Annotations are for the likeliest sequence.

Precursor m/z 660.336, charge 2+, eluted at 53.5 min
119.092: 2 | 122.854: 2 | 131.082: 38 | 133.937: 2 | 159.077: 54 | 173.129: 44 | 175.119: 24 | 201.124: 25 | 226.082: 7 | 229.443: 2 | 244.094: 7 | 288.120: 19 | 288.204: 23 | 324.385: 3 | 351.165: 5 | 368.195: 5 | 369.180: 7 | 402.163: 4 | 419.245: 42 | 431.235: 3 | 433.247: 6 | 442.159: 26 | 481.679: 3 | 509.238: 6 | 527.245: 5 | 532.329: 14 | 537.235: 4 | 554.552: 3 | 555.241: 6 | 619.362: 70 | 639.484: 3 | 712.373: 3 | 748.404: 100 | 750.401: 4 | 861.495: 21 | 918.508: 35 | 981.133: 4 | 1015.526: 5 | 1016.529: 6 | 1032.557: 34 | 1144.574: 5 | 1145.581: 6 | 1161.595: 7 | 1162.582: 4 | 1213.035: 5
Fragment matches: 748.404: y6, 619.362: y5, 159.077: b2, 173.129: SL-CO internal, 419.245: y3, 131.082: a2, 918.508: y8, 1032.557: y9, 442.159: b5-NH3, 201.124: SL internal, 175.119: y1, 288.204: y2, 861.495: y7, 288.120: b3, 532.329: y4, 226.082: EN-H2O internal, 244.094: EN internal, 1161.595: y10, 1016.529: y9-NH3 isotope, 555.241: b6-NH3, 1145.581: y10-NH3 isotope, 1144.574: y10-NH3, 1015.526: y9-NH3, 402.163: b4
Top hit: SAENGLESLMLR 0.99
Formula: C54H94N16O20S
Theoretical neutral mass: 1318.6551 Da
Cleavages seen: 10 of 11
Protein match: Carboxypeptidase D (CPD, O75976)
Location: 910-921
Taxon: Homo sapiens
Precursor neutral mass: 1318.657 Da

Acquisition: The sample analysed here came from Homo sapiens. Acquired with HCD fragmentation.